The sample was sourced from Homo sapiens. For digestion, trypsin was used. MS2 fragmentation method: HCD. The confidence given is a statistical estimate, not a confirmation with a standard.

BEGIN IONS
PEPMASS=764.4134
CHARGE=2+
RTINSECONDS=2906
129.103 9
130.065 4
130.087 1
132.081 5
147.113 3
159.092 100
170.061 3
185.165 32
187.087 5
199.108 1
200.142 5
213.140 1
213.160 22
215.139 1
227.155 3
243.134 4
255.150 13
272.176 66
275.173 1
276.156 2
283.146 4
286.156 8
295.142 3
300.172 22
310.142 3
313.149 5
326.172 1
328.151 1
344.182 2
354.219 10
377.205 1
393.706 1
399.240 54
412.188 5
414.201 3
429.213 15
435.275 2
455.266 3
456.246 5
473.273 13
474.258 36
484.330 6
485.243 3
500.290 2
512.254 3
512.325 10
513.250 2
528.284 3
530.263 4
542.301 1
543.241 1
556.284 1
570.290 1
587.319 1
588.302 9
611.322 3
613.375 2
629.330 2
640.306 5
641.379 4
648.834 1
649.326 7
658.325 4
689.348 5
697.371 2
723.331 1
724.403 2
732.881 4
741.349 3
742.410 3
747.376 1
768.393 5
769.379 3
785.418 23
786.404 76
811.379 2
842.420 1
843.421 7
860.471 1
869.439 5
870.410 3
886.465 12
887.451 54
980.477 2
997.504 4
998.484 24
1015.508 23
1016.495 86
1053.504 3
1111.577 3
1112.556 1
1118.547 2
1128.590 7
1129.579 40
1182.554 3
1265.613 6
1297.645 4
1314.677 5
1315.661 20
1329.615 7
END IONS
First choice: LVWIETPTNPTQ(+0.98)K (85%); or LVWIETPTN(+0.98)PTQK (15%)
Modifications: deamidation on Q12 | Chemical formula: C70H110N16O22 | Precursor mass error: +9.3 ppm | Bond coverage: 11 of 12 | From protein: Cystathionine gamma-lyase (CTH, P32929) | Location: 153-165 | Taxon: Homo sapiens | Precursor neutral mass: 1526.812 Da
Ions assigned for the first candidate:
y1-H2O: 129.103
y1-NH3: 130.087
y1: 147.113
immonium W: 159.092
a2: 185.165
internal TP: 199.108
b2: 213.160
internal IE-CO: 215.139
internal IE: 243.134
internal WI-CO: 272.176
y2: 276.156
internal VW: 286.156
internal PTN-H2O: 295.142
internal WI: 300.172
internal ETP-H2O: 310.142
internal PTN: 313.149
internal IET-H2O: 326.172
internal ETP: 328.151
internal IET: 344.182
y3: 377.205
y7 2+: 393.706
b3: 399.240
internal TPTN: 414.201
internal WIE: 429.213
y4-H2O: 456.246
y4: 474.258
a4: 484.330
b4: 512.325
internal VWIE: 528.284
internal WIET: 530.263
y10-H2O 2+: 556.284
y5-H2O: 570.290
y5: 588.302
y11-H2O 2+: 649.326
y11 2+: 658.325
y6: 689.348
b6-H2O: 724.403
b6: 742.410
y7-H2O: 768.393
y7-NH3: 769.379
y7: 786.404
y8-H2O: 869.439
y8: 887.451
y9-H2O: 998.484
y9: 1016.495
y10-H2O: 1111.577
y10-NH3: 1112.556
y10: 1129.579
y11-H2O: 1297.645
y11: 1315.661